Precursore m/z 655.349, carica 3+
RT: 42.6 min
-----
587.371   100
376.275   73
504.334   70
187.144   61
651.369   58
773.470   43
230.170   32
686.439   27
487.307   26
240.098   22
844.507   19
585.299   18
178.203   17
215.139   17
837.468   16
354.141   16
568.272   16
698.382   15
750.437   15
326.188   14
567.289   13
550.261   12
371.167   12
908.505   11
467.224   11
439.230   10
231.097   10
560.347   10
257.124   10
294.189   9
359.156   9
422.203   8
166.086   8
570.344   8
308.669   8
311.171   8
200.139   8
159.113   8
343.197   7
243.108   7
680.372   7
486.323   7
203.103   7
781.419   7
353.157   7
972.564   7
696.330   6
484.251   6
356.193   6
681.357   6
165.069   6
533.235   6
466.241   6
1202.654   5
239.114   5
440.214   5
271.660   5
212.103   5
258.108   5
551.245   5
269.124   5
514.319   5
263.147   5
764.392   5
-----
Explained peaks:
  376.275 y1 +K[TMT6plex]
  504.334 y2 +Q
  651.369 y3 +M[Oxidation]
  326.188 y3^2+
  750.437 y4 +V
  837.468 y5 +S
  908.505 y6 +A
  215.139 b2 +TI
  343.197 b3 +Q
  585.299 b5 +QN
  698.382 b6 +I
  486.323 y2-H2O
  487.307 y2-NH3
  587.371 y3-CH4SO
  294.189 y3-CH4SO^2+
  686.439 y4-CH4SO
  773.470 y5-CH4SO
  844.507 y6-CH4SO
  972.564 y7-CH4SO
  1202.654 y9-CH4SO
  567.289 b5-H2O
  568.272 b5-NH3
  680.372 b6-H2O
  681.357 b6-NH3
  781.419 b7-H2O
  187.144 a2
  203.103 internal TE-CO
  231.097 internal TE
  240.098 internal EQ-H2O
  243.108 internal QN
  257.124 internal QQ
  258.108 internal EQ
  356.193 internal QNI
  359.156 internal TEQ
  371.167 internal QQN
  484.251 internal IQQN
  230.170 whole tag
Best hit: TIQQNITEQASVM[Oxidation]QK[TMT6plex] (prob. 0.98)
Elemental formula: C79[13C]4H143N22[15N]O29S | Calculated monoisotopic mass: 1963.0247 Da | Intensity explained: 79% | Cleavages seen: 10 of 14 | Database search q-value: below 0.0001 | Species: Mus musculus | Neutral mass: 1963.025 Da | Residues whose order the peaks leave open: T1-I2, Q4-N5, T7-Q9

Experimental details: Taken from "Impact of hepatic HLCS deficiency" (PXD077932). Source species: Mus musculus. Sample conditions: run type: fraction series; material: liver; genotype: Hlcs floxed; time: 24 h fasted; tmt mix: eGFP-injected control and iCre-injected Hlcs liver knockout; fraction: 24. Digest: trypsin. Spectra from Orbitrap Fusion Lumos, fragmentation method HCD.